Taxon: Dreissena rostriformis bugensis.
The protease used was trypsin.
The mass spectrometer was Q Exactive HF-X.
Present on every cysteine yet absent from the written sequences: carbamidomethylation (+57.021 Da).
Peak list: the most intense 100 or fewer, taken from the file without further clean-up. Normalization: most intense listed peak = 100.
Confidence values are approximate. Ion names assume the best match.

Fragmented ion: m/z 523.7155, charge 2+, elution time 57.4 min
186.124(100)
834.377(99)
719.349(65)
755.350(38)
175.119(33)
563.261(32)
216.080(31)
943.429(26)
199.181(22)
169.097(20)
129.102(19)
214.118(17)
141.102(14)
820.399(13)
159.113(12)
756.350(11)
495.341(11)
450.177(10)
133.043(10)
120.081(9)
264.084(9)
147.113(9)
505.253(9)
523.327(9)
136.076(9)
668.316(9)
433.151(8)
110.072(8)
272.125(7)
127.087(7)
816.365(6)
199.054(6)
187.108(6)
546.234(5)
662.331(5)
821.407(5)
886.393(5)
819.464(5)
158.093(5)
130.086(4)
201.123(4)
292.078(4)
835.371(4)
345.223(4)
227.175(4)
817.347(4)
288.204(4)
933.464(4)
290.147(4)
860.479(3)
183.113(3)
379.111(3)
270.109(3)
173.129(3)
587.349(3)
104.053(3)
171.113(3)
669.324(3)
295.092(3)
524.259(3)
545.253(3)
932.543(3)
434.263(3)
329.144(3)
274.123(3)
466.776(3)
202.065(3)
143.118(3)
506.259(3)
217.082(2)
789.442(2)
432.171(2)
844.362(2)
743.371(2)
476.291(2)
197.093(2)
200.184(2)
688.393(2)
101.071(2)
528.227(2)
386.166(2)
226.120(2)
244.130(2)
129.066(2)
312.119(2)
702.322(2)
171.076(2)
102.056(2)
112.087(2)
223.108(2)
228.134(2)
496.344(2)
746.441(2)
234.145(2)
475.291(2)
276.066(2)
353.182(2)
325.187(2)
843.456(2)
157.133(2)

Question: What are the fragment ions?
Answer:
104.05  imm(M)
112.09  imm(R-NH3)
133.04  a1
136.08  imm(Y)
158.09  y1-NH3
175.12  y1
264.08  a2
288.20  y2
292.08  b2
345.22  y3
379.11  b3
505.25  y4
506.26  y4 13C
668.32  y5
669.32  y5 13C
755.35  y6
756.35  y6 13C
886.39  y7

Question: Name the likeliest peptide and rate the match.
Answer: CMSYCGLR [near certain]

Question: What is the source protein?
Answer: Reelin (DPMN_131598, A0A9D4FVA9, Dreissena polymorpha), residues 24 to 31.

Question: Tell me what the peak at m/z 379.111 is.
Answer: Peak m/z 379.111 -> b3: the first 3 residues (CMS), charge 1+.